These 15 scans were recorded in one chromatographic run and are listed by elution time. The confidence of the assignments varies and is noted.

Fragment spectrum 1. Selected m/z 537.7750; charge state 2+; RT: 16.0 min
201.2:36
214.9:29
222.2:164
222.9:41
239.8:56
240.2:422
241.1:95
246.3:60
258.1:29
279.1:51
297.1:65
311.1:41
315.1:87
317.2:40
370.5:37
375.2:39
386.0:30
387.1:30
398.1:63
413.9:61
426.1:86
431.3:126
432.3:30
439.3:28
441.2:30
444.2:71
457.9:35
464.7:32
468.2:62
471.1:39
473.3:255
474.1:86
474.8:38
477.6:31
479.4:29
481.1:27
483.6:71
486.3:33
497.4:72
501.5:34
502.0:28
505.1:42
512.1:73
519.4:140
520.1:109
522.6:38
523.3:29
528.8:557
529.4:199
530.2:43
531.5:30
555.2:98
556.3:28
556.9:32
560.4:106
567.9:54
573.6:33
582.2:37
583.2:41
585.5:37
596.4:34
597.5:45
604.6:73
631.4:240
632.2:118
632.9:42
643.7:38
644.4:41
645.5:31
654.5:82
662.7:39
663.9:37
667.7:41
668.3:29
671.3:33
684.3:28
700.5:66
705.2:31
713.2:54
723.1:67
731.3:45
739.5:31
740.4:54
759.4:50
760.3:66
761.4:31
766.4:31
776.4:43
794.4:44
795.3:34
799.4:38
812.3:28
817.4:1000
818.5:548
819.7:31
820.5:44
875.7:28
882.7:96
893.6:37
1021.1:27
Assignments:
246.3 y(2)
317.2 y(3)
431.3 y(4)
560.4 y(5)
631.4 y(6)
760.3 y(7)
817.4 y(8)
473.3 y(9)(2+)
258.1 b(2)
315.1 b(3)
444.2 b(4)
799.4 y(8)-H2O
240.2 b(2)-H2O
426.1 b(4)-H2O
740.4 b(7)-H2O
812.3 b(8)-NH3
528.8 precursor-H2O(2+)
432.3 y(4) iso1
632.2 y(6) iso1
761.4 y(7) iso1
818.5 y(8) iso1
What it could be:
1) EKGEAENAVK - 0.99
Bond coverage: 8 of 9 | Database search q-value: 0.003 | Source protein: Uncharacterized protein At2g34460, chloroplastic (At2g34460, Q8H124)

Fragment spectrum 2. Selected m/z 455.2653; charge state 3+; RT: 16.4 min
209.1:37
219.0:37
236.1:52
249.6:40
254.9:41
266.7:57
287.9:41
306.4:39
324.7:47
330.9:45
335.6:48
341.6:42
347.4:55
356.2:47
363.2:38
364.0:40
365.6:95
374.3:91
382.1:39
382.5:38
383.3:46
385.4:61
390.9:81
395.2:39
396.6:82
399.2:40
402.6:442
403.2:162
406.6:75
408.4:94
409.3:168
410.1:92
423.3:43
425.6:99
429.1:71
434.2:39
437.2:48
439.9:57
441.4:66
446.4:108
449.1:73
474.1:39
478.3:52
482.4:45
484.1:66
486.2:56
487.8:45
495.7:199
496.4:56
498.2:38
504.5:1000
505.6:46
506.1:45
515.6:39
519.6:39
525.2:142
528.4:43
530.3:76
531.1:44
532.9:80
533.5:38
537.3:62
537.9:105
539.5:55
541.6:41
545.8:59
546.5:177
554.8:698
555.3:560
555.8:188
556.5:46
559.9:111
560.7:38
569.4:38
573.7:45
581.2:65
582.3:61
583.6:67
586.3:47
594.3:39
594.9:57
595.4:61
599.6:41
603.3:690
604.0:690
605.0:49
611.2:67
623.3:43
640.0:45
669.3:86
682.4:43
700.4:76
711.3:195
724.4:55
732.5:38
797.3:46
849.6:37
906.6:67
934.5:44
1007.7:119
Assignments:
409.3 y(3)
537.3 y(4)
849.6 y(7)
425.6 y(7)(2+)
906.6 y(8)
1007.7 y(9)
504.5 y(9)(2+)
554.8 y(10)(2+)
603.3 y(11)(2+)
402.6 y(11)(3+)
396.6 y(6)(2+) or y(11)-H2O(3+)
What it could be:
1) SAPTTGGVK[+28.0313]KPHR - 0.75
2) SAPTTGGVKK[+28.0313]PHR - 0.05
3) something unlisted - 0.20
These differ only in where the modification sits.

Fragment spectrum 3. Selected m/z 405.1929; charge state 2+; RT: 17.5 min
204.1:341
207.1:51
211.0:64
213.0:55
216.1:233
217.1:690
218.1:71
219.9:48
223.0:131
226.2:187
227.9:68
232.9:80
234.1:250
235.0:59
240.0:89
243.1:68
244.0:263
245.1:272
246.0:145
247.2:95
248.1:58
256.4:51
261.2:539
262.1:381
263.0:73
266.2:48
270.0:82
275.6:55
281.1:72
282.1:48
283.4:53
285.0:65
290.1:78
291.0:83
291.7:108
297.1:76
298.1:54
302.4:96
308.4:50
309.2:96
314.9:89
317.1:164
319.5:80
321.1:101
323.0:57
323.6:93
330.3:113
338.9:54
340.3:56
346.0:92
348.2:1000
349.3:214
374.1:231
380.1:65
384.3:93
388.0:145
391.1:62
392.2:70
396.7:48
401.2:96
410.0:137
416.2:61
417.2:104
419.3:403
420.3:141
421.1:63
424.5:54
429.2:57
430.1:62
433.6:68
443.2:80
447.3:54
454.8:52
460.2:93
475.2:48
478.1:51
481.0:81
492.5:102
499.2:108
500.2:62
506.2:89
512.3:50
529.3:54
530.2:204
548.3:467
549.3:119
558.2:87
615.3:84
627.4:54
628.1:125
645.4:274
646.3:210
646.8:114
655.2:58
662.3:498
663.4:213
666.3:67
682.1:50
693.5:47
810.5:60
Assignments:
204.1 y(2)
261.2 y(3)
348.2 y(4)
419.3 y(5)
548.3 y(6)
662.3 y(7)
391.1 b(3)
401.2 y(5)-H2O
244.0 b(2)-H2O
245.1 b(2)-NH3
374.1 b(3)-NH3
234.1 a(2)
645.4 b(7)-H2O or y(7)-NH3
420.3 y(5) iso1
663.4 y(7) iso1
What it could be:
1) FNEASGGK - 0.99
Bond coverage: 6 of 7 | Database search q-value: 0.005

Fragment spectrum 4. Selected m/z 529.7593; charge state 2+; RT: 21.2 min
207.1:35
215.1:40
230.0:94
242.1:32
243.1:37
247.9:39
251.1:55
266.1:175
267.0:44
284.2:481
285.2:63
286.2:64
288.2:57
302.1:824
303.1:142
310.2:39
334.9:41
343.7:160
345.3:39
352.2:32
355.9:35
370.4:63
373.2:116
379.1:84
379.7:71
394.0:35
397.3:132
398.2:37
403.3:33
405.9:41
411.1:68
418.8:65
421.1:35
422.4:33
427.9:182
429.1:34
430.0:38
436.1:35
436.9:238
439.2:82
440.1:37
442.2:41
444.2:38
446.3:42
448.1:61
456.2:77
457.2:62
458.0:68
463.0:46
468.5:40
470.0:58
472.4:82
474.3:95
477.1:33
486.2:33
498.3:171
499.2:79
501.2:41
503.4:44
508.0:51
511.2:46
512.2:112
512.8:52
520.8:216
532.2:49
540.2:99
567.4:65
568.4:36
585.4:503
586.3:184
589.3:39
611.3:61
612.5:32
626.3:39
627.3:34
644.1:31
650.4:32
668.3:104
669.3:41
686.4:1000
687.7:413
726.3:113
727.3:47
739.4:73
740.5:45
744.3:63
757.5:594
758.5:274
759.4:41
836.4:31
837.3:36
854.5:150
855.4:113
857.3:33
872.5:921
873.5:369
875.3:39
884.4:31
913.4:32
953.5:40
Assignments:
284.2 y(2)
397.3 y(3)
498.3 y(4)
585.4 y(5)
686.4 y(6)
343.7 y(6)(2+)
757.5 y(7)
872.5 y(8)
436.9 y(8)(2+)
472.4 y(9)(2+)
302.1 b(3)
373.2 b(4)
474.3 b(5)
266.1 y(2)-H2O
567.4 y(5)-H2O
668.3 y(6)-H2O
739.4 y(7)-H2O
854.5 y(8)-H2O
427.9 y(8)-H2O(2+)
456.2 b(5)-H2O
520.8 precursor-H2O(2+)
398.2 y(3) iso1
586.3 y(5) iso1
758.5 y(7) iso1
873.5 y(8) iso1
What it could be:
1) DADATSTLHK - 0.99
Bond coverage: 8 of 9 | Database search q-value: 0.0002

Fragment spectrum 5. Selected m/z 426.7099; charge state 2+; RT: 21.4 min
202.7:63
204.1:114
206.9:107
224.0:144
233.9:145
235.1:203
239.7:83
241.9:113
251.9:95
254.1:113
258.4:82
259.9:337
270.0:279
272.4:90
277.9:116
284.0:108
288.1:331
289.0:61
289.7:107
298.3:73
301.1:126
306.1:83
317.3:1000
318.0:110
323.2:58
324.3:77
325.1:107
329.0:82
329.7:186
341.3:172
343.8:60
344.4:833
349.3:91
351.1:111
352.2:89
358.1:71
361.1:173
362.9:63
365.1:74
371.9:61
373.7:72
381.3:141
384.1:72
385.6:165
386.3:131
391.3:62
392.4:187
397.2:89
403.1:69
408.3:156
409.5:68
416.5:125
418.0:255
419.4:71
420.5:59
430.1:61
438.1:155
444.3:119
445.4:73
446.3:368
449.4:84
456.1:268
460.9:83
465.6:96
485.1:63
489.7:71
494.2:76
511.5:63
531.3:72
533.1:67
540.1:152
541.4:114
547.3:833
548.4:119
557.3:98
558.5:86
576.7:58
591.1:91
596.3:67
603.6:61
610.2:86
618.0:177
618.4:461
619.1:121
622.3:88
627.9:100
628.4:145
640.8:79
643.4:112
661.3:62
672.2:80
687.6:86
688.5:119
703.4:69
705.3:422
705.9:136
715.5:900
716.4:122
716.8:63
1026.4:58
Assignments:
259.9 y(2)
317.3 y(3)
446.3 y(4)
547.3 y(5)
618.4 y(6)
705.3 y(7)
235.1 b(2)
306.1 b(3)
344.4 y(7)-H2O(2+)
288.1 b(3)-H2O
418.0 precursor-H2O(2+)
548.4 y(5) iso1
What it could be:
1) M[+15.9949]SATEGLK - 0.99
Bond coverage: 6 of 7 | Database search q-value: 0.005 | Source protein: ATP synthase subunit beta, chloroplastic (atpB, P19366)

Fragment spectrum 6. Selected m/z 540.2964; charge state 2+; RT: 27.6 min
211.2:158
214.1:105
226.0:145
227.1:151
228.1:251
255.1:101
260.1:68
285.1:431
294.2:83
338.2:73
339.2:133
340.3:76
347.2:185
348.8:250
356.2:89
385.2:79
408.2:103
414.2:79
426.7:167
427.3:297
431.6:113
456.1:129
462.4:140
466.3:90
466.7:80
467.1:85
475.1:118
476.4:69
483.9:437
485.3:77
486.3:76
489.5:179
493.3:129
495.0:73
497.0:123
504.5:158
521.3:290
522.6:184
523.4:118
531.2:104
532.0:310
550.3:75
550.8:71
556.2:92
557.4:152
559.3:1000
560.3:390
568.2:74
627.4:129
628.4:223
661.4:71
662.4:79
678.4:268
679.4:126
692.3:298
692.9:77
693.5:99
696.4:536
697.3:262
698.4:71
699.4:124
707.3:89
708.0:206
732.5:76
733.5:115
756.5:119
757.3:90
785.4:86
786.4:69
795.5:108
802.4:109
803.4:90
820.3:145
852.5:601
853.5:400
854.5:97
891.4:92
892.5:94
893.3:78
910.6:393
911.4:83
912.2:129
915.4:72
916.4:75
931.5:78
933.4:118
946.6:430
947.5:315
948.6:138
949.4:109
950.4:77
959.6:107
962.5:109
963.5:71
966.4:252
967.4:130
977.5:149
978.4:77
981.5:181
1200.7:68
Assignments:
260.1 y(2)
347.2 y(3)
462.4 y(4)
559.3 y(5)
696.4 y(6)
348.8 y(6)(2+)
795.5 y(7)
852.5 y(8)
966.4 y(9)
483.9 y(9)(2+)
228.1 b(2)
285.1 b(3)
521.3 b(5)
733.5 b(7)
820.3 b(8)
933.4 b(9)
678.4 y(6)-H2O
211.2 b(2)-NH3
802.4 b(8)-H2O
915.4 b(9)-H2O
916.4 b(9)-NH3
356.2 a(4)
493.3 a(5)
531.2 precursor-H2O(2+)
560.3 y(5) iso1
697.3 y(6) iso1
853.5 y(8) iso1
967.4 y(9) iso1
What it could be:
1) LNGVHPDSIK - 0.99
Bond coverage: 9 of 9 | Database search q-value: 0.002

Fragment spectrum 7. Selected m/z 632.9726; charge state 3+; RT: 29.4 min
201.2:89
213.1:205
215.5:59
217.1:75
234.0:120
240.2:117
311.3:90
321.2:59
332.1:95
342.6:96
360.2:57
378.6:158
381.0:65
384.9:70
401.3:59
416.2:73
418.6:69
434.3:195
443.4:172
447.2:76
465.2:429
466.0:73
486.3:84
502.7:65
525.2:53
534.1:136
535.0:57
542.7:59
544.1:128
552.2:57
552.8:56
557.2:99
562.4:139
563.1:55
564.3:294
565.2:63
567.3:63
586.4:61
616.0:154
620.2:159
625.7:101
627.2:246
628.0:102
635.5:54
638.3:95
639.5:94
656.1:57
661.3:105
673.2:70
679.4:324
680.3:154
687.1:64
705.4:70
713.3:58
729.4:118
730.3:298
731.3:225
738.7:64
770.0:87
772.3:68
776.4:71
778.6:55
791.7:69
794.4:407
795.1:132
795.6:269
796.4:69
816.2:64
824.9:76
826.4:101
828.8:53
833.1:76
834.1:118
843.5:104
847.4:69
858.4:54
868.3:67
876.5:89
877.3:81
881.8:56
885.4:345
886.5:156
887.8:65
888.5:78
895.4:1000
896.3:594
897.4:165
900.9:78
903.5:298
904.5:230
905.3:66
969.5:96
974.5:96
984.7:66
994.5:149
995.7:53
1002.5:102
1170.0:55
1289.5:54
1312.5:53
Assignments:
321.2 y(3)
465.2 y(5)
564.3 y(6)
679.4 y(7)
794.4 y(8)
895.4 y(9)
994.5 y(10)
778.6 y(16)(2+)
562.4 y(17)(3+)
213.1 b(2)
729.4 b(7)
903.5 b(9)
1002.5 b(10)
217.1 y(2)-NH3
661.3 y(7)-H2O
776.4 y(8)-H2O
885.4 b(9)-H2O
443.4 b(9)-H2O(2+)
627.2 precursor-H2O(3+)
466.0 y(5) iso1
565.2 y(6) iso1
680.3 y(7) iso1
886.5 b(9)-H2O iso1
896.3 y(9) iso1
What it could be:
1) VIEKN[+0.9840]GSSSVTDDVSGSSK - 0.95
Bond coverage: 10 of 18 | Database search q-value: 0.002

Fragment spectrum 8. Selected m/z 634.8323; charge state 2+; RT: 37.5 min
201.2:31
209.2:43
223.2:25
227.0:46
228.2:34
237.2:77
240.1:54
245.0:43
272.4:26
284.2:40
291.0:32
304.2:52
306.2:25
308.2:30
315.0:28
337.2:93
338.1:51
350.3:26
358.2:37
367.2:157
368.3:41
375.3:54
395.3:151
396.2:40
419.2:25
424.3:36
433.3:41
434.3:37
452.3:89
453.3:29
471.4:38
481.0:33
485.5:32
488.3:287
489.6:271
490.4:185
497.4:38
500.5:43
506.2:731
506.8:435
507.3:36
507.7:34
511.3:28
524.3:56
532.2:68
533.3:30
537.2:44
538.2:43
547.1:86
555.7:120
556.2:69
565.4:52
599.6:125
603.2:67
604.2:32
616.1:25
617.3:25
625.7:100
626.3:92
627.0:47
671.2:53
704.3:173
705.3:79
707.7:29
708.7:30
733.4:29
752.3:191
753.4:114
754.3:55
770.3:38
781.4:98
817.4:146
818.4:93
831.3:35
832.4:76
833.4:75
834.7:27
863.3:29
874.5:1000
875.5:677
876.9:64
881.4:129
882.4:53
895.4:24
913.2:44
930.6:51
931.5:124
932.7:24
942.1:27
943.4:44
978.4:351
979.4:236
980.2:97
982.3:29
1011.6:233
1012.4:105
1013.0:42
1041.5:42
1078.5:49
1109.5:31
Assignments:
304.2 y(2)
375.3 y(3)
488.3 y(4)
704.3 y(6)
817.4 y(7)
874.5 y(8)
1011.6 y(9)
506.2 y(9)(2+)
599.6 y(11)(2+)
395.3 b(4)
452.3 b(5)
565.4 b(6)
781.4 b(8)
358.2 y(3)-NH3
240.1 b(3)-H2O
367.2 a(4)
424.3 a(5)
625.7 precursor-H2O(2+)
396.2 b(4) iso1
453.3 b(5) iso1
705.3 y(6) iso1
818.4 y(7) iso1
875.5 y(8) iso1
1012.4 y(9) iso1
What it could be:
1) ASVHGLTDIAER - 0.99
Bond coverage: 8 of 11 | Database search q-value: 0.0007

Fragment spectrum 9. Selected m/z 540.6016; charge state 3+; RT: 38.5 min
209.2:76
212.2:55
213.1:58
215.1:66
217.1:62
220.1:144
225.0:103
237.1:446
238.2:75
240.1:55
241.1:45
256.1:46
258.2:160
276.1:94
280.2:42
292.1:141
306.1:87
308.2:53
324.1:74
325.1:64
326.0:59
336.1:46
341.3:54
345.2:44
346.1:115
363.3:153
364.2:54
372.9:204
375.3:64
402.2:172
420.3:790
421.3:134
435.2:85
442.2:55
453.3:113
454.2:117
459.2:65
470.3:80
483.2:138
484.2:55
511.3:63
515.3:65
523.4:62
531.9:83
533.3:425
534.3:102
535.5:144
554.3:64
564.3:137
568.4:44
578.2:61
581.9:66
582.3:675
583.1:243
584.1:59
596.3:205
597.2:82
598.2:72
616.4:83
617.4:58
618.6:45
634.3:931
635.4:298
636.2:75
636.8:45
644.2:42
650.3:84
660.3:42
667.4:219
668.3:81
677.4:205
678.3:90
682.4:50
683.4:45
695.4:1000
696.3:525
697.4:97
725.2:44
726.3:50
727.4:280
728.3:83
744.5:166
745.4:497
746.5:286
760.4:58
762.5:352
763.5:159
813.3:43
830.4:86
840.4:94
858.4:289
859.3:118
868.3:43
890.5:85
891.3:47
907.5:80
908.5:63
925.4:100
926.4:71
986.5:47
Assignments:
276.1 y(2)
363.3 y(3)
420.3 y(4)
533.3 y(5)
634.3 y(6)
762.5 y(7)
925.4 y(8)
237.1 b(2)
324.1 b(3)
453.3 b(4)
582.3 b(5)
695.4 b(6)
858.4 b(7)
986.5 b(8)
258.2 y(2)-H2O
402.2 y(4)-H2O
515.3 y(5)-H2O
616.4 y(6)-H2O
744.5 y(7)-H2O
372.9 y(7)-H2O(2+)
564.3 b(5)-H2O
677.4 b(6)-H2O
840.4 b(7)-H2O
535.5 b(9)-H2O(2+)
209.2 a(2)
667.4 a(6)
364.2 y(3) iso1
421.3 y(4) iso1
534.3 y(5) iso1
583.1 b(5) iso1
635.4 y(6) iso1
678.3 b(6)-H2O iso1
696.3 b(6) iso1
763.5 y(7) iso1
859.3 b(7) iso1
926.4 y(8) iso1
What it could be:
1) VHSEELYQTIGSEK - 0.99
Bond coverage: 11 of 13 | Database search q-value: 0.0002

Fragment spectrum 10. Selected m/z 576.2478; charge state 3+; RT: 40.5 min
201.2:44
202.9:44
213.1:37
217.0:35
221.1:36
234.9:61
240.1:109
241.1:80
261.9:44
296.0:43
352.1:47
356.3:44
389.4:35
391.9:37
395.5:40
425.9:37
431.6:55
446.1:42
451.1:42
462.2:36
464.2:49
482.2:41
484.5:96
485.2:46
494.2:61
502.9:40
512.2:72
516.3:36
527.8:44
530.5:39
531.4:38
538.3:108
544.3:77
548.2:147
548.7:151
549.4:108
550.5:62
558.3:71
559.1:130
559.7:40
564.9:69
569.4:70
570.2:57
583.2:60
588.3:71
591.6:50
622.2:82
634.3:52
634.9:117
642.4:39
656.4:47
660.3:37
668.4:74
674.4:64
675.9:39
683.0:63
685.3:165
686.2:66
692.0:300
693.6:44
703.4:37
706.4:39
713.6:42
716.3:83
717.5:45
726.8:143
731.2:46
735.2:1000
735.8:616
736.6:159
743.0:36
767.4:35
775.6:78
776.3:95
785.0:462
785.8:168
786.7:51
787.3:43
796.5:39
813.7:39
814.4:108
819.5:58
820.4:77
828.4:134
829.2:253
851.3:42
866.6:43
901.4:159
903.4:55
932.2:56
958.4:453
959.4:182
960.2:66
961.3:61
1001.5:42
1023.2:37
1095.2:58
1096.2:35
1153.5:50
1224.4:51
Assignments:
538.3 y(4)
685.3 y(5)
814.4 y(6)
901.4 y(7)
958.4 y(8)
548.7 y(9)(2+)
634.3 y(11)(2+)
692.0 y(12)(2+)
735.2 y(13)(2+)
785.0 y(14)(2+)
828.4 y(15)(2+)
668.4 y(5)-NH3
240.1 b(3)-H2O
558.3 b(6)-NH3
726.8 y(13)-NH3(2+) or y(13)-H2O(2+)
686.2 y(5) iso1
959.4 y(8) iso1
What it could be:
1) ASVSDN[+0.9840]GHGSEFSFER - 0.90
Bond coverage: 11 of 15 | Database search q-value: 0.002

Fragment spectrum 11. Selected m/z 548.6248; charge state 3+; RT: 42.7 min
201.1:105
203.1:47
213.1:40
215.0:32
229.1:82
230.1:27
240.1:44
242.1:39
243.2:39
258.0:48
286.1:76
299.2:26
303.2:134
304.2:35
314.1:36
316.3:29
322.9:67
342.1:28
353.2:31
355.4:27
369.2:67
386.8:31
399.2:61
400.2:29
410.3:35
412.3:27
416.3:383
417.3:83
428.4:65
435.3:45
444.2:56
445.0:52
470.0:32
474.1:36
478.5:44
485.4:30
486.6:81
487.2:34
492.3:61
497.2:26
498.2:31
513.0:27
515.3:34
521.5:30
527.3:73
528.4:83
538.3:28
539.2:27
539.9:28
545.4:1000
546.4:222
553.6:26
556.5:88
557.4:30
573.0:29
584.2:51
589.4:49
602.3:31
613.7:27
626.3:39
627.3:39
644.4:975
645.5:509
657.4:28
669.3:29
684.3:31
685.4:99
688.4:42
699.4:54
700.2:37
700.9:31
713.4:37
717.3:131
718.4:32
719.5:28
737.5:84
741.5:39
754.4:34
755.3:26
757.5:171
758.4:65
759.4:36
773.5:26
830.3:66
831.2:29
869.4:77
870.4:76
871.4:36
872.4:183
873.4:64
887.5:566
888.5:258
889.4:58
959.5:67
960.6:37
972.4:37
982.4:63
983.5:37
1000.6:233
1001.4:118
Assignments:
303.2 y(2)
416.3 y(3)
545.4 y(4)
644.4 y(5)
757.5 y(6)
872.4 y(7)
959.5 y(8)
737.5 y(12)(2+)
299.2 b(3)
556.5 b(5)
685.4 b(6)
887.5 b(8)
1000.6 b(9)
527.3 y(4)-H2O
410.3 b(4)-H2O
528.4 a(5) or y(4)-NH3
417.3 y(3) iso1
546.4 y(4) iso1
557.4 b(5) iso1
645.5 y(5) iso1
758.4 y(6) iso1
873.4 y(7) iso1
888.5 b(8) iso1
960.6 y(8) iso1
1001.4 b(9) iso1
What it could be:
1) GLKEQESDIVELQR - 0.99
Bond coverage: 10 of 13 | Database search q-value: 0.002

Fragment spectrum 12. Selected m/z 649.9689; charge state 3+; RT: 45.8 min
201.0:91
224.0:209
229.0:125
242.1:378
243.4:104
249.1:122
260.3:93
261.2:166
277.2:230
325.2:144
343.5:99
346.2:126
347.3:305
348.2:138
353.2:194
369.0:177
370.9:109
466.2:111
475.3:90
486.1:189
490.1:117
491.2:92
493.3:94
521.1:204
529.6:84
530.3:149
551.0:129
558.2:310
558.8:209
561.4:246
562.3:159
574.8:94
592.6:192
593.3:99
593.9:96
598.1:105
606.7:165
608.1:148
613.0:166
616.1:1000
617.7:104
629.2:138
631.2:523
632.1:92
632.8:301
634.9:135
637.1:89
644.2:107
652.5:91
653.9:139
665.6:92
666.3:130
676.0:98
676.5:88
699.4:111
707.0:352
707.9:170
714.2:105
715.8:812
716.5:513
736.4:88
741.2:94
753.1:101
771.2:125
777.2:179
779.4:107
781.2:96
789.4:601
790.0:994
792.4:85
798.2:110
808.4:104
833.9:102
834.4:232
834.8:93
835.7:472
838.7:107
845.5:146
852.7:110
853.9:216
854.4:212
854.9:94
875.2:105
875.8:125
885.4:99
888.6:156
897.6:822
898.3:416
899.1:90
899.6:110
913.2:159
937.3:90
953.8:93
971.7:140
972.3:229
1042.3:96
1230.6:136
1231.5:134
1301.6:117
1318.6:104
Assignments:
260.3 y(2)
347.3 y(3)
561.4 y(5)
676.5 y(6)
834.4 y(8)
971.7 y(9)
1230.6 y(12)
616.1 y(12)(2+)
1301.6 y(13)
715.8 y(14)(2+)
789.4 y(15)(2+)
853.9 y(16)(2+)
897.6 y(17)(2+)
631.2 y(18)(3+)
242.1 b(3)
637.1 b(13)(2+)
707.0 y(14)-H2O(2+)
353.2 b(4)-H2O
644.2 precursor-H2O(3+)
What it could be:
1) GPSEFEAN[+0.9840]GSHGTDTLSLK - 0.95
Bond coverage: 13 of 18 | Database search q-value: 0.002

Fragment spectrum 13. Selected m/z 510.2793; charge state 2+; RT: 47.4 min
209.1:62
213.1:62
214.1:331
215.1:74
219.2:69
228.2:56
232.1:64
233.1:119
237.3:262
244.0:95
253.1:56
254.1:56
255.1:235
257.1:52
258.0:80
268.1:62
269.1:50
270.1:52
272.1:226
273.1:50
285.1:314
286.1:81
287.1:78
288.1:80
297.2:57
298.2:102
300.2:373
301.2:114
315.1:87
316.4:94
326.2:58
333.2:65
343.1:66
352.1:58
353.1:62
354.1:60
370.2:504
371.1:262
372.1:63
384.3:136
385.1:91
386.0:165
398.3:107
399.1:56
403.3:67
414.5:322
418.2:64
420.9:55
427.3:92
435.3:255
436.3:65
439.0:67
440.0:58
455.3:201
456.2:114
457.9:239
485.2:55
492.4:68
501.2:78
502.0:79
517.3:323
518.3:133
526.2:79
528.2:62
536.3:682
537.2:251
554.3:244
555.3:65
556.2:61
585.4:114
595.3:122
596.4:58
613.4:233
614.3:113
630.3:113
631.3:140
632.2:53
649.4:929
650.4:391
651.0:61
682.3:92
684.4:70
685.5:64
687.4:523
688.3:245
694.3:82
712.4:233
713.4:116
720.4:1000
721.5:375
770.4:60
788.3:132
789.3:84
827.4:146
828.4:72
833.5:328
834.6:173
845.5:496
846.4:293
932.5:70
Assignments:
435.3 y(3)
536.3 y(4)
649.4 y(5)
720.4 y(6)
833.5 y(7)
300.2 b(3)
585.4 b(6)
845.5 b(8)
255.1 y(2)-NH3
418.2 y(3)-NH3
827.4 b(8)-H2O
272.1 y(2) or a(3)
436.3 y(3) iso1
537.2 y(4) iso1
650.4 y(5) iso1
721.5 y(6) iso1
828.4 b(8)-H2O iso1
834.6 y(7) iso1
846.4 b(8) iso1
What it could be:
1) GELALTYPR - 0.99
Bond coverage: 6 of 8 | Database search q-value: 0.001

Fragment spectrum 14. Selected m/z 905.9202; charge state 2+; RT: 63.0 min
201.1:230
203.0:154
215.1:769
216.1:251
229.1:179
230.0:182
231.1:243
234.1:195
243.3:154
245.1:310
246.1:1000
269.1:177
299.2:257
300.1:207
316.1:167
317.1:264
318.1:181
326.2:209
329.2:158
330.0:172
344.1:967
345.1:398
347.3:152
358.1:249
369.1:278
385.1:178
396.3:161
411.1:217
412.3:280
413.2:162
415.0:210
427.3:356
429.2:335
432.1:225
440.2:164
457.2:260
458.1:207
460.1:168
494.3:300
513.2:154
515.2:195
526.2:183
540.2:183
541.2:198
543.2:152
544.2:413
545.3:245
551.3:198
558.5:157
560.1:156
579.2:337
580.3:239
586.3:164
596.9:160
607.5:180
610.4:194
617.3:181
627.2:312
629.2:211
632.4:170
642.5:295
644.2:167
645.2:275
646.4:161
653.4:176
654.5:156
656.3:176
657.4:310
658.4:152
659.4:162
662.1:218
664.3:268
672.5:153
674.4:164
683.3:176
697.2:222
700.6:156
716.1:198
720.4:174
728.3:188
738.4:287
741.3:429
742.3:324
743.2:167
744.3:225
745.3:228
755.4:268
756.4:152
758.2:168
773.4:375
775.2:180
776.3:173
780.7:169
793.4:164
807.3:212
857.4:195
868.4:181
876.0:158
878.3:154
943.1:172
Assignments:
246.1 y(2)
494.3 y(4)
215.1 b(2)
344.1 b(3)
457.2 b(4)
544.2 b(5)
773.4 b(7)
229.1 y(2)-NH3
329.2 y(3)-H2O
326.2 b(3)-H2O
526.2 b(5)-H2O
755.4 b(7)-H2O
868.4 b(8)-H2O
316.1 a(3)
429.2 a(4)
745.3 a(7)
What it could be:
1) VDEISQTIDSDNFTVQ - 0.99
Bond coverage: 7 of 15 | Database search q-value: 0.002

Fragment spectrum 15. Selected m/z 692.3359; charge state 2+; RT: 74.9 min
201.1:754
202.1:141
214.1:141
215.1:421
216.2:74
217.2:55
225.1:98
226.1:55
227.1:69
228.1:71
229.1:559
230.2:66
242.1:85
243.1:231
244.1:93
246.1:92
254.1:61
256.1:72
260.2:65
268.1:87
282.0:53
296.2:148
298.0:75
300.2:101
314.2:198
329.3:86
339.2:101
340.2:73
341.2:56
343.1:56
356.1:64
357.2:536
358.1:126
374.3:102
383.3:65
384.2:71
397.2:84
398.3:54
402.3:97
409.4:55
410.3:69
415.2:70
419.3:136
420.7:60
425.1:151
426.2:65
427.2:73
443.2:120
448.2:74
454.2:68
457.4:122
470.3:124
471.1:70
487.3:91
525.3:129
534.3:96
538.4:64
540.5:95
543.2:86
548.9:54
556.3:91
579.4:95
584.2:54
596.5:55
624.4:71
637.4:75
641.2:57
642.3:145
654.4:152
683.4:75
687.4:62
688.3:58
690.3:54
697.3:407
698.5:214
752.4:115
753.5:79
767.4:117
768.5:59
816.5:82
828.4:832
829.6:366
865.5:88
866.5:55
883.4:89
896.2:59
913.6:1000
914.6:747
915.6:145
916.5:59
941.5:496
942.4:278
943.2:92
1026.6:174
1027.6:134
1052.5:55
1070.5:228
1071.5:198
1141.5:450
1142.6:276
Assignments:
419.3 y(3)
534.3 y(4)
697.3 y(5)
828.4 y(6)
941.5 y(7)
1070.5 y(8)
1141.5 y(9)
243.1 b(2)
314.2 b(3)
443.2 b(4)
556.3 b(5)
687.4 b(6)
1052.5 y(8)-H2O
225.1 b(2)-H2O
296.2 b(3)-H2O
538.4 b(5)-H2O
215.1 a(2)
415.2 a(4)
683.4 precursor-H2O(2+)
829.6 y(6) iso1
942.4 y(7) iso1
1142.6 y(9) iso1
What it could be:
1) ELAEIMYDMIR - 0.99
Bond coverage: 7 of 10 | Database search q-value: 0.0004 | Source protein: NADH dehydrogenase [ubiquinone] 1 alpha subcomplex subunit 9, mitochondrial (At2g20360, Q9SK66)

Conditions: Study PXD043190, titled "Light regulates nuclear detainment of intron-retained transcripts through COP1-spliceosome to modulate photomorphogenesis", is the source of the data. The sample derives from Arabidopsis thaliana. Sample conditions: genotype: DCS6 overexpression (YFP tag); treatment: immunoprecipitation bait DCS6 (YFP tag). The digesting enzyme was trypsin. Precursors were fragmented using HCD; instrument: Orbitrap Fusion. Fragment tolerance: 0.5 m/z.